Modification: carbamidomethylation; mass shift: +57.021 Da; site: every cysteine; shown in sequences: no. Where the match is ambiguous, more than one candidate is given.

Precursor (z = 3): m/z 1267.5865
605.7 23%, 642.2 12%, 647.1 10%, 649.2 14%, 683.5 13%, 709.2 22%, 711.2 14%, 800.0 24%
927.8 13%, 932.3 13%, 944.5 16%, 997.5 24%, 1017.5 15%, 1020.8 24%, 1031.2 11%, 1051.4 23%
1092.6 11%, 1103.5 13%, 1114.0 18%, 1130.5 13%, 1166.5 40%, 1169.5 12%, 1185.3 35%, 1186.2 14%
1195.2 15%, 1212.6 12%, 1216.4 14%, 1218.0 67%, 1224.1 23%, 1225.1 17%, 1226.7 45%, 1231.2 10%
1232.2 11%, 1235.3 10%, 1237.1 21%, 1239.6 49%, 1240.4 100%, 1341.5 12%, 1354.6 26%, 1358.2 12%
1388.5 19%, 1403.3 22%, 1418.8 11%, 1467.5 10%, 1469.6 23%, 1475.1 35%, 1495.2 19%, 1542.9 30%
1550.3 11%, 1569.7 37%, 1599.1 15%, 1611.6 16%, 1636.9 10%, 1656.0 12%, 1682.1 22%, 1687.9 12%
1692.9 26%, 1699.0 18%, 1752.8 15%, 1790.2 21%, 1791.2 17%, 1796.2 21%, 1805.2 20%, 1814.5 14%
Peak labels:
y7	997.5
y9 +NE	1240.4
y10(2+) +G	649.2
y11 +G	1354.6
y12 +D	1469.6
y24(2+)	1388.5
y26(2+) +AT	1475.1
y31(2+)	1752.8
b23(2+)	1166.5
b24(2+) +D	1224.1
b32(2+)	1699.0
Leading candidate: AGAPVDQTIATLAAHLEQGDCIVDGGNEWYENTER (highly likely, 90%)
PTMs: only the fixed ones
Theoretical neutral mass: 3799.7384 Da
Intensity explained: 25%
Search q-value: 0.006
Precursor neutral mass: 3799.738 Da
Order not fixed by the main ion series: A1-P4, V5-I9, A10-T11, L12-V23, N27-E28, W29-N32, T33-R35

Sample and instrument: The digestion used trypsin. Tandem mass spectra were obtained by CID. Low-resolution MS/MS; allow 0.5 m/z on fragment masses.